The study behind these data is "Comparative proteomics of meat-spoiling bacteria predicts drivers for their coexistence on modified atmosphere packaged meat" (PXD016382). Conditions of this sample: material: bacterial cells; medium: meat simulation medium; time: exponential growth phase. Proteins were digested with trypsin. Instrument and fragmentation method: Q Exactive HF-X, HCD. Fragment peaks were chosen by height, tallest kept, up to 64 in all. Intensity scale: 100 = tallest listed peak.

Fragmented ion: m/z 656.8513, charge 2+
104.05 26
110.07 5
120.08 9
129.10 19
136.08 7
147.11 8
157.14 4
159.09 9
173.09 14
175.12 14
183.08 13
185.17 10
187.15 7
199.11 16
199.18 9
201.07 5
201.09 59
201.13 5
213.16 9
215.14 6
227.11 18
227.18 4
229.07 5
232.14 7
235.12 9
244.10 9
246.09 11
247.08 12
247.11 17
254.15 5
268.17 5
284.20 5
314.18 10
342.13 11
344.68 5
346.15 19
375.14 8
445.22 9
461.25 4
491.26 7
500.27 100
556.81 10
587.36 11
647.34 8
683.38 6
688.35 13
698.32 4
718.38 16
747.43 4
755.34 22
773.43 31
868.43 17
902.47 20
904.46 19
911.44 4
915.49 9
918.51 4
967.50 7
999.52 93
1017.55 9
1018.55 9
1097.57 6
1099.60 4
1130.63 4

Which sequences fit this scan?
{"EALPEDAGEIIR": "99%"}

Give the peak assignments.
173.09 is a2; 175.12 is y1; 183.08 is b2-H2O; 199.11 is int. PE-CO; 199.18 is int. II-CO; 201.09 is b2; 227.11 is int. PE; 227.18 is int. II; 244.10 is int. DAG; 314.18 is b3; 342.13 is int. PED; 491.26 is y9-H2O++; 500.27 is y9++; 556.81 is y10++; 587.36 is y5; 773.43 is y7; 902.47 is y8; 999.52 is y9
Likely also present: MNEVKPHLLWANQVMR (3+), giving 246.09 is b2; 375.14 is b3; 647.34 is y5; 718.38 is y6; 904.46 is y7; 1017.55 is y8; 1130.63 is y9